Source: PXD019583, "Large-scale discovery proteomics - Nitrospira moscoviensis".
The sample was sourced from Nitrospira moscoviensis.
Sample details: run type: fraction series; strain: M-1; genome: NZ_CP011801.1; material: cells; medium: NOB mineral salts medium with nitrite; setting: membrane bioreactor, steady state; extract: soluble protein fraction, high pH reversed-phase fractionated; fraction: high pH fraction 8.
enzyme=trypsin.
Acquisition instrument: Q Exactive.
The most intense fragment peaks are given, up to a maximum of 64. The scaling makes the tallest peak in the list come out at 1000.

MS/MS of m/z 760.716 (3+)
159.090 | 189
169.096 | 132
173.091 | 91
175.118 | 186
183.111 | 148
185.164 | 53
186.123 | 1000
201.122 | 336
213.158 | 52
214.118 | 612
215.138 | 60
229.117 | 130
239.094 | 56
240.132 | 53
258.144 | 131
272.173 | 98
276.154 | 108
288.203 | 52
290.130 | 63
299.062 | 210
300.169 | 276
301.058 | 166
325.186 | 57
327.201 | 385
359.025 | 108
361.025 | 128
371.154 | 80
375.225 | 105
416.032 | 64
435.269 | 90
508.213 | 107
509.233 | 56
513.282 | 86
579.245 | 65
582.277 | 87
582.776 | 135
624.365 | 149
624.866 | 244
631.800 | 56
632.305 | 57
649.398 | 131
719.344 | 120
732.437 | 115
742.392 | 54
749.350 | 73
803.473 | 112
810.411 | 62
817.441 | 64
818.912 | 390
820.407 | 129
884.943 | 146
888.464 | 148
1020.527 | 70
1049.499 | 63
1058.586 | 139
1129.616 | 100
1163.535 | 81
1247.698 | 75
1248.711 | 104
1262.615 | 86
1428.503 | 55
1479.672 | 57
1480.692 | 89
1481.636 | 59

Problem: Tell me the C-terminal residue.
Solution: Lysine, i.e. K.

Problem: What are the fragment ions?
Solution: 276.15 -> y2+ +EK; 375.23 -> y3+ +V; 817.44 -> y7+; 888.46 -> y8+ +A; 1058.59 -> y10+ +GI; 1129.62 -> y11+ +A; 818.91 -> y16++; 214.12 -> b2+ +NV; 327.20 -> b3+ +L; 513.28 -> b4+ +W; 258.14 -> y2-H2O+; 810.41 -> y16-NH3++; 186.12 -> a2+; 173.09 -> int AT; 185.16 -> int VL-CO; 201.12 -> int VE-CO; 213.16 -> int VL; 229.12 -> int VE; 272.17 -> int LW-CO; 300.17 -> int LW; 371.15 -> int PGTD; 508.21 -> int PGTDH; 159.09 -> imm W

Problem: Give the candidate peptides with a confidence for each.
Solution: NVLWMPGTDHAGIATQNVVEK (confident)

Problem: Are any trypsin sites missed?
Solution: No site was missed.

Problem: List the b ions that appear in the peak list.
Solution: b2, b3 and b4.

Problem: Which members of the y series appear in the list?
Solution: y2, y3, y7, y8, y10, y11 and y16.